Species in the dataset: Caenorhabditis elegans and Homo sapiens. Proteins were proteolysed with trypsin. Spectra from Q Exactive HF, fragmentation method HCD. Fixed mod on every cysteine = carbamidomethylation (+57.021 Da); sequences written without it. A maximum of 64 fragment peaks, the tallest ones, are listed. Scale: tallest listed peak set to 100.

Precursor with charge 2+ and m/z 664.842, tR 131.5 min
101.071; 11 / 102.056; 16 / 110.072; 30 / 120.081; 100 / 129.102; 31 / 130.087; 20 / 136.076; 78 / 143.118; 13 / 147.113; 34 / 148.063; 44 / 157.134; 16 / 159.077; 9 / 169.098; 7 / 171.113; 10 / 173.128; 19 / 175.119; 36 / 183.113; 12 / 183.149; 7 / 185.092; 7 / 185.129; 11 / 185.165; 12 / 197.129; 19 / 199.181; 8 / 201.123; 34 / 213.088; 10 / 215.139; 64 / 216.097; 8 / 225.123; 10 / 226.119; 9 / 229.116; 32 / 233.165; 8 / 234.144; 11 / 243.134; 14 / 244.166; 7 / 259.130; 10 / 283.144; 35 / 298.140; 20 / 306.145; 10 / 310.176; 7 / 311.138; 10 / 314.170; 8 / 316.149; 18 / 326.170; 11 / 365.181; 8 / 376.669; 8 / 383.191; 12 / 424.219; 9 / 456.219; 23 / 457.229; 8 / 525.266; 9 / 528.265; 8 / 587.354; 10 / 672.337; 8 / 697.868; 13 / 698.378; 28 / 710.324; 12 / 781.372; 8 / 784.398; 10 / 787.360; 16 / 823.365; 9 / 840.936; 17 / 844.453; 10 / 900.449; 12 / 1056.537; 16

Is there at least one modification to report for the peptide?
No modifications to list.

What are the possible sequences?
  IDSLIDFTNYK, confident, 99%

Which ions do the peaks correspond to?
m/z 120.081: F immonium
m/z 129.102: y1-H2O
m/z 130.087: y1-NH3
m/z 136.076: Y immonium
m/z 147.113: y1
m/z 201.123: a2
m/z 229.116: b2
m/z 298.140: b3-H2O
m/z 310.176: y2
m/z 316.149: b3
m/z 424.219: y3
m/z 525.266: y4
m/z 672.337: y5
m/z 787.360: y6
m/z 900.449: y7

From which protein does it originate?
Prolyl Carboxy Peptidase like (pcp-4, Q9GRV9, Caenorhabditis elegans), residues 903 to 913.

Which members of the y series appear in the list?
y1, y2, y3, y4, y5, y6 and y7.

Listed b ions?
b2 and b3.

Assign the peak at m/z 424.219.
m/z 424.219 = y3; the last 3 residues (NYK), charge 1+.